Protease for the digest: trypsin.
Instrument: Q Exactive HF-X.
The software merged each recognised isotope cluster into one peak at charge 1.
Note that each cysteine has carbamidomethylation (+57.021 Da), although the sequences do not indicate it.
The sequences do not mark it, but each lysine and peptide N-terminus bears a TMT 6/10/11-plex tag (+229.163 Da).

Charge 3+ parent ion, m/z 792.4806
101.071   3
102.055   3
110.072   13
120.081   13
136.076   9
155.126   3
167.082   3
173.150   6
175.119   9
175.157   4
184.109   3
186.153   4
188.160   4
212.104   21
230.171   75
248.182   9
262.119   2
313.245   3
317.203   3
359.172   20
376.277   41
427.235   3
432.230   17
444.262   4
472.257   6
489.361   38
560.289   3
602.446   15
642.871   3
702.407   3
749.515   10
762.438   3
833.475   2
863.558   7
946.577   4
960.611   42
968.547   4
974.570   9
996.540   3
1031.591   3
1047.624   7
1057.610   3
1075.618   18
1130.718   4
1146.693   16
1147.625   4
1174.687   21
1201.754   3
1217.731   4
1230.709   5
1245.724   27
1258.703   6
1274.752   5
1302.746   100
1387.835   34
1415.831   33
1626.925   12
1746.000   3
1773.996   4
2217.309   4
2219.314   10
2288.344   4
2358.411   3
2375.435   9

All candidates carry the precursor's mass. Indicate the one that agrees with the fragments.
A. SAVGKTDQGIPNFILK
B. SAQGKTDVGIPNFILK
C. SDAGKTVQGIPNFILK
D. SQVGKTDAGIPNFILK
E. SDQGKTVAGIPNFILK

Candidate E, SDQGKTVAGIPNFILK. b and y ions that find a matching peak: 13 for A, 13 for B, 15 for C, 15 for D and 19 for E.

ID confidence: secure
Labelled peaks: imm Q = 101.071 | imm F = 120.081 | internal PN-28 = 184.109 | internal PN = 212.104 | whole tag = 230.171 | internal NF = 262.119 | b_1 = 317.203 | internal PNF = 359.172 | y_1 = 376.277 | b_2 = 432.230 | internal IPNF = 472.257 | y_2 = 489.361 | b_3 = 560.289 | y_3 = 602.446 | b_9-18(2+) = 642.871 | y_4 = 749.515 | y_5 = 863.558 | a_5 = 946.577 | y_6 = 960.611 | b_5 = 974.570 | a_6 = 1047.624 | b_6-18 = 1057.610 | b_6 = 1075.618 | y_8 = 1130.718 | a_7 = 1146.693 | b_7 = 1174.687 | y_9 = 1201.754 | a_8 = 1217.731 | b_8 = 1245.724 | a_9 = 1274.752 | b_9 = 1302.746 | a_10 = 1387.835 | b_10 = 1415.831 | b_12 = 1626.925 | a_13 = 1746.000 | b_13 = 1773.996 | prec = 2375.435